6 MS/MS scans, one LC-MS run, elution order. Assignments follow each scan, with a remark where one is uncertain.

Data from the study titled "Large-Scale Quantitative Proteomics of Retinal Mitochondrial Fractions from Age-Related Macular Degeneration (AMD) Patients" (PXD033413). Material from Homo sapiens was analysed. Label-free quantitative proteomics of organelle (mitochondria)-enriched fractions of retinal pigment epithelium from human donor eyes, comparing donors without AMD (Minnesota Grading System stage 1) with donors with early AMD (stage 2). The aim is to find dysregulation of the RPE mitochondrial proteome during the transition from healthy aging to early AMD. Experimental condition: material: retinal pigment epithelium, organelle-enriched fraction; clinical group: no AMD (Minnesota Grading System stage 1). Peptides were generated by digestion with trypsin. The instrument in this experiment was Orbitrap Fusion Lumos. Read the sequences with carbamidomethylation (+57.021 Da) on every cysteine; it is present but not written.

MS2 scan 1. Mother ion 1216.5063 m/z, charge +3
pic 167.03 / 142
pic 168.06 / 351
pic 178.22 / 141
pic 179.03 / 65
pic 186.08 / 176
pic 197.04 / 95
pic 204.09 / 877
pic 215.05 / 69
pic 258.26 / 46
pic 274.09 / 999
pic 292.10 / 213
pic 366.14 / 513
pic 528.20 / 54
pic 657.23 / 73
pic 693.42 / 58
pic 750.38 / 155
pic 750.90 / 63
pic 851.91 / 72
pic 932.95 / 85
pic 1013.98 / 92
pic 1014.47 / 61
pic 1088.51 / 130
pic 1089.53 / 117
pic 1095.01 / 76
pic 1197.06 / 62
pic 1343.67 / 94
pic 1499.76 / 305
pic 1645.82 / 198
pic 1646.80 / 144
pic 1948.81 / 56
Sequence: unknown
Precursor neutral mass: 3646.497 Da

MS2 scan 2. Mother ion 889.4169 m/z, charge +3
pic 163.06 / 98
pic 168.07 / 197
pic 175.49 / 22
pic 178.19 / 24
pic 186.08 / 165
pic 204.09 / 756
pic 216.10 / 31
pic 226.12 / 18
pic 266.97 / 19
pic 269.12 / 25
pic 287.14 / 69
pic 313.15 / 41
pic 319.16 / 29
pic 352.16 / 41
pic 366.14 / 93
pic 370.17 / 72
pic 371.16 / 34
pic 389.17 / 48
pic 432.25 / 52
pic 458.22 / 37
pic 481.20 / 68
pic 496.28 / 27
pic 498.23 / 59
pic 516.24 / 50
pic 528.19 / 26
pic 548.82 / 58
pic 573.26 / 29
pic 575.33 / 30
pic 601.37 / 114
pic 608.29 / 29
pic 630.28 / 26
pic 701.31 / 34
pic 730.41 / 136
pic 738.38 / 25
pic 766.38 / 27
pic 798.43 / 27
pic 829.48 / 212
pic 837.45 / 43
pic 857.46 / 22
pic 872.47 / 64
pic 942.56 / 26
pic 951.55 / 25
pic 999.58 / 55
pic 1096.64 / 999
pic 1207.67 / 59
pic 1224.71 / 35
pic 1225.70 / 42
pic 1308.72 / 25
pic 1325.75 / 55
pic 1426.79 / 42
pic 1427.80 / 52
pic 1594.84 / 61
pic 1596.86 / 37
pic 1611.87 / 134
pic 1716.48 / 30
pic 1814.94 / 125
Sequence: AN[+1054.3700]TTQPGIVEGGQVLK
Conf.: 90%
Molecular formula: C109H184N22O54 | Precursor mass error: -1.5 ppm | Taxon: Homo sapiens | Precursor neutral mass: 2665.229 Da
Interpreted peaks: 1096.64 (y(11)+), 204.09 (HexNAc oxonium), 829.48 (y(8)+), 168.07 (HexNAc-2H2O oxonium), 186.08 (HexNAc-H2O oxonium), 730.41 (y(7)+), 1611.87 (Y0+), 1814.94 (Y1+), 601.37 (y(6)+), 366.14 (HexHexNAc oxonium), 370.17 (b(4)-H2O+), 287.14 (b(3)+), 498.23 (b(5)-H2O+), 1207.67 (y(12)-NH3+), 548.82 (y(11)++), 999.58 (y(10)+), 1325.75 (y(13)+), 1427.80 (y(14)+ M+1), 516.24 (b(5)+), 1426.79 (y(14)+), 216.10 (int(NT)), 766.38 (b(8)-NH3+), 496.28 (int(PGIVE)), 942.56 (y(9)+), 269.12 (b(3)-H2O+), 1308.72 (y(13)-NH3+), 226.12 (int(QP))

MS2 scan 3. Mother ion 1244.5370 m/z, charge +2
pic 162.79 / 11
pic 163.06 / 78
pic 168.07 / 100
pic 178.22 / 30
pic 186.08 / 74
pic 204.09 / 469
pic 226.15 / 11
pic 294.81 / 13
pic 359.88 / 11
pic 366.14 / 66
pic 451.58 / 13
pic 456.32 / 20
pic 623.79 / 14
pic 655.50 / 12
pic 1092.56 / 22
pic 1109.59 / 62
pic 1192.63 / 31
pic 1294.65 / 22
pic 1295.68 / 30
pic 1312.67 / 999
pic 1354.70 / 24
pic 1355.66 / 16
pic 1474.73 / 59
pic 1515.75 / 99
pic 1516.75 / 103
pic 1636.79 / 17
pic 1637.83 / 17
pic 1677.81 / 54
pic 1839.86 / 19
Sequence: no peptide assigned
Precursor neutral mass: 2487.059 Da

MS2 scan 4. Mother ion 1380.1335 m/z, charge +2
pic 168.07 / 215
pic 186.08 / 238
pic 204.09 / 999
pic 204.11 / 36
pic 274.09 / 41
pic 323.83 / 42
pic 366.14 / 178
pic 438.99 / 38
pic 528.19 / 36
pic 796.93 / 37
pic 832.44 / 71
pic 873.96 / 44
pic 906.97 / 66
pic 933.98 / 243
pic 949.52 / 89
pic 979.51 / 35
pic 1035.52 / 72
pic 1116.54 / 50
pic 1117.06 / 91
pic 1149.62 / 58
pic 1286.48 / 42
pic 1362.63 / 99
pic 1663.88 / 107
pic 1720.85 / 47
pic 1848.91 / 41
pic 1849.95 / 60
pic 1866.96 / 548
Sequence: no peptide assigned
Precursor neutral mass: 2758.252 Da

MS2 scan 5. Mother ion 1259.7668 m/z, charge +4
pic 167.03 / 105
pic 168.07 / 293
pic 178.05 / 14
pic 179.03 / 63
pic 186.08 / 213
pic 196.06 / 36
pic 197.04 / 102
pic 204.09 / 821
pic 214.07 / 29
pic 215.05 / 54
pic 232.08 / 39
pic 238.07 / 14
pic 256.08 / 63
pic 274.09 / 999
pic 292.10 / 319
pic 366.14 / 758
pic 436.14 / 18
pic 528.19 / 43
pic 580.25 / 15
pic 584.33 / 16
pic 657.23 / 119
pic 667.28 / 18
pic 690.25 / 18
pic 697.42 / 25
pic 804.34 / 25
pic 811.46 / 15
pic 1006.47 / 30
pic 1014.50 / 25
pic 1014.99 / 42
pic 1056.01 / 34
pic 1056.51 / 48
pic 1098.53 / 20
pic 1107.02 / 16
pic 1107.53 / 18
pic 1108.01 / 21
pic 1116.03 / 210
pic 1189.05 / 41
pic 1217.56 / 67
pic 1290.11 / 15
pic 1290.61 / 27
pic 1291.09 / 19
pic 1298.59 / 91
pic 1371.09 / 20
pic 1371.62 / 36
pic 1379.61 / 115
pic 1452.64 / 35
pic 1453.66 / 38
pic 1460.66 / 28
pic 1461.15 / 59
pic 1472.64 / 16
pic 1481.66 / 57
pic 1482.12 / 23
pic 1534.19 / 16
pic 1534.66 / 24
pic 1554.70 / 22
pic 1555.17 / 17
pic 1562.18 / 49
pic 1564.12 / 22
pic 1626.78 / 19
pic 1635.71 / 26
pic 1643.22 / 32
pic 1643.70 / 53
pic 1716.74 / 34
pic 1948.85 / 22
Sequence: VASVININPN[+3007.0580]TTHSTGSCR via the M+1 peak
Conf.: 90%
Molecular formula: C197H324N36O113S | Taxon: Homo sapiens | Precursor neutral mass: 5035.038 Da (M+1 peak)
Interpreted peaks: 274.09 (NeuAc-H2O oxonium), 204.09 (HexNAc oxonium), 366.14 (HexHexNAc oxonium), 292.10 (NeuAc oxonium), 168.07 (HexNAc-2H2O oxonium), 186.08 (HexNAc-H2O oxonium), 1116.03 (Y1++), 657.23 (HexHexNAcNeuAc oxonium), 1379.61 (Y4++), 1298.59 (Y3++), 1217.56 (Y2++), 528.19 (Hex2HexNAc oxonium), 1014.99 (Y0++ M+1), 1189.05 (Y1+Fuc++), 1460.66 (Y5++), 1290.61 (Y2+Fuc++), 697.42 (b(7)+), 1014.50 (Y0++), 804.34 (y(7)+), 667.28 (y(6)+), 584.33 (b(6)+), 580.25 (y(5)+), 811.46 (b(8)+)

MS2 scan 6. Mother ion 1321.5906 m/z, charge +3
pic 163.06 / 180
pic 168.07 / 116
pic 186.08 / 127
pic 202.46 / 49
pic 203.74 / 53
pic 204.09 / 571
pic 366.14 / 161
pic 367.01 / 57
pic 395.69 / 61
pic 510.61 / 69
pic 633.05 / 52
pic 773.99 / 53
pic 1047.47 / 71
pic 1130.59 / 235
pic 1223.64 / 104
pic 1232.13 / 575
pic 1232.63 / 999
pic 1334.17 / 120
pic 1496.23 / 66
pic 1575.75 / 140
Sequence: unknown
Precursor neutral mass: 3961.750 Da